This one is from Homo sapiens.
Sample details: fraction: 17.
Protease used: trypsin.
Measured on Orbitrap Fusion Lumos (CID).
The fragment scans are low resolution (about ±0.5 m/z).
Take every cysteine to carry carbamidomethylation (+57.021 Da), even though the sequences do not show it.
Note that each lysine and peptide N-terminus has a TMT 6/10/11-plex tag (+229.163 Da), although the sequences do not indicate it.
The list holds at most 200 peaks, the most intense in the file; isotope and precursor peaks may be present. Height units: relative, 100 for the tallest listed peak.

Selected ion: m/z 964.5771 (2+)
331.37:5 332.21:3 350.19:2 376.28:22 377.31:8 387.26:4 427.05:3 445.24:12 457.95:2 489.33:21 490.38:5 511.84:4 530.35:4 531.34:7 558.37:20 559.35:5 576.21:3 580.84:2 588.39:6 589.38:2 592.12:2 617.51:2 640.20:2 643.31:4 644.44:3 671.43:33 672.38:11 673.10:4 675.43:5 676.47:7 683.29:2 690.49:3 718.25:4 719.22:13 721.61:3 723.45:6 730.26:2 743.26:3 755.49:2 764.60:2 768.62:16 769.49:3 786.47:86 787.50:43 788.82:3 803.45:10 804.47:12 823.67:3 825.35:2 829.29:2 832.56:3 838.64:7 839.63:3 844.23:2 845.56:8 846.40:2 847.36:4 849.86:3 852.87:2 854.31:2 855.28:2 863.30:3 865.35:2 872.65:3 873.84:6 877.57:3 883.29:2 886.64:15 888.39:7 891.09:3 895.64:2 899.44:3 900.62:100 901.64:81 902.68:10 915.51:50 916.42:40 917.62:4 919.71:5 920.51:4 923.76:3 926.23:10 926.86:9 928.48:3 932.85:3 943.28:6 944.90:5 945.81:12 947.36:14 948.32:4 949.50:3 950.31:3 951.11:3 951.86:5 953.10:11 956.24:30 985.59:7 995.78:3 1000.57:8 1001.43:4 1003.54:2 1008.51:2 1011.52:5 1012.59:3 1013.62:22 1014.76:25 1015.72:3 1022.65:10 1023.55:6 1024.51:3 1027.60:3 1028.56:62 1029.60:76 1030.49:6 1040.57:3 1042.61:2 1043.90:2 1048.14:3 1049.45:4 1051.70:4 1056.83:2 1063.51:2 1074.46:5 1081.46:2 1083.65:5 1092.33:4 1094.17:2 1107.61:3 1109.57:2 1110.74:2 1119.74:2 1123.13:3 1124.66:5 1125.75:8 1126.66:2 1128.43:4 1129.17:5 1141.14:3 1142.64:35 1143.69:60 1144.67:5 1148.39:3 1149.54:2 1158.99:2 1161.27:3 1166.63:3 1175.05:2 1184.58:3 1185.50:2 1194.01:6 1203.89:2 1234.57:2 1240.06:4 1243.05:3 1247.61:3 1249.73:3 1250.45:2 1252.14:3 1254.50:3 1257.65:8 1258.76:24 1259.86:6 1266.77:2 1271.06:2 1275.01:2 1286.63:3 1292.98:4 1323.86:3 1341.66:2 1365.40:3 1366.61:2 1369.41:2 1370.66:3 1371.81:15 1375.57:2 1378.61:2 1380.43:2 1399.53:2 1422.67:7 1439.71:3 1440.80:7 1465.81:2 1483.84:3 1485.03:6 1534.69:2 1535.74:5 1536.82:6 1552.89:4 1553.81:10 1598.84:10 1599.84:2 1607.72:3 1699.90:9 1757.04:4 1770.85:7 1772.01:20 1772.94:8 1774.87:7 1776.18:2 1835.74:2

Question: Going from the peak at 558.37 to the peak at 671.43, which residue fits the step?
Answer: Gap 113.06: leucine or isoleucine (L/I), residue mass 113.08.

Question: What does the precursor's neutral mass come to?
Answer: 1927.140 Da [(m/z − 1.00728) × 2].

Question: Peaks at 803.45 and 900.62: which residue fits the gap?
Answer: The spacing of 97.17 matches proline (P), whose residue mass is 97.05.

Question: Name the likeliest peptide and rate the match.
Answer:
1) TNLLDELPQSVLK	99%

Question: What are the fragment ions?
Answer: 376.28 [y1 +K], 489.33 [y2 +L], 588.39 [y3 +V], 675.43 [y4 +S], 803.45 [y5 +Q], 900.62 [y6 +P], 1013.62 [y7 +L], 1142.64 [y8 +E], 1257.65 [y9 +D], 1483.84 [y11 +LL], 445.24 [b2 +TN], 558.37 [b3 +L], 671.43 [b4 +L], 786.47 [b5 +D], 915.51 [b6 +E], 1028.56 [b7 +L], 1439.71 [b11], 1552.89 [b12 +L], 1124.66 [y8-H2O], 1011.52 [b7-NH3], 1107.61 [b8-H2O], 530.35 [a3], 1125.75 [b8 or y8-NH3], 377.31 [y1+i], 490.38 [y2+i], 559.35 [b3+i], 589.38 [y3+i], 672.38 [b4+i], 787.50 [b5+i], 1012.59 [b7-NH3+i]

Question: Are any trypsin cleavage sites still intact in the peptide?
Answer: Zero.

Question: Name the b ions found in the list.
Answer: b2, b3, b4, b5, b6, b7, b11 and b12.